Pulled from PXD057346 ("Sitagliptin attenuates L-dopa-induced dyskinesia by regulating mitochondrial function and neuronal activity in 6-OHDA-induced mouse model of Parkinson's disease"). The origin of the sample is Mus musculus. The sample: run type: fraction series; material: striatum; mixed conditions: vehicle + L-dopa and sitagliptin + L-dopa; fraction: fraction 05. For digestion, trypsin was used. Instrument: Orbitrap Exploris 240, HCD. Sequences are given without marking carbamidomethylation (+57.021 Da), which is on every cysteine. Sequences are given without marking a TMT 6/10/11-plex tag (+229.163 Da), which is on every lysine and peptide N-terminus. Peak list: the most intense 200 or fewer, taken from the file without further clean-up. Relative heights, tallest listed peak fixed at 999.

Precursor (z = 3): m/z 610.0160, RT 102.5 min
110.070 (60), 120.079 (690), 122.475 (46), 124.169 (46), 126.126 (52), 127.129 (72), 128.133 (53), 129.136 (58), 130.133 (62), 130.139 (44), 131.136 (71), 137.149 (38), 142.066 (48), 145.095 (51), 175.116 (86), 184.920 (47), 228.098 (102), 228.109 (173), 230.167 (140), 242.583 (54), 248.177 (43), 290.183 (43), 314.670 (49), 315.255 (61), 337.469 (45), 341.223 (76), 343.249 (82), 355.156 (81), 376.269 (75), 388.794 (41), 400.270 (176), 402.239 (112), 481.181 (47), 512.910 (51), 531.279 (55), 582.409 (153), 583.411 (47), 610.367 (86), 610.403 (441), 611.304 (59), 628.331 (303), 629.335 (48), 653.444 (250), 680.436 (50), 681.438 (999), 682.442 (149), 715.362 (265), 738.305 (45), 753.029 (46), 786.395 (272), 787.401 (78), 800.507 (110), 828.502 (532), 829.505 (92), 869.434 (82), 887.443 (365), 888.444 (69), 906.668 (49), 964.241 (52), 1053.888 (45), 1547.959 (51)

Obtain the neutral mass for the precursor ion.
1827.026 Da, calculated as (m/z − 1.00728) × 3.

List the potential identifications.
IGPLAFLTASPEQVR [firm]

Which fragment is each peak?
175.116 = y1, 402.239 = y3, 531.279 = y4, 628.331 = y5, 314.670 = y5^2, 715.362 = y6, 786.395 = y7, 887.443 = y8, 343.249 = b1, 400.270 = b2, 681.438 = b5, 828.502 = b6, 869.434 = y8-H2O, 315.255 = a1, 653.444 = a5, 800.507 = a6, 355.156 = internal-PEQ, 120.079 = immonium F, 230.167 = intact tag, 126.126 = tag reporter, 127.129 = tag reporter, 128.133 = tag reporter, 129.136 = tag reporter, 130.133 = tag reporter, 130.139 = tag reporter, 131.136 = tag reporter, 629.335 = y5+i, 682.442 = b5+i, 787.401 = y7+i, 829.505 = b6+i, 888.444 = y8+i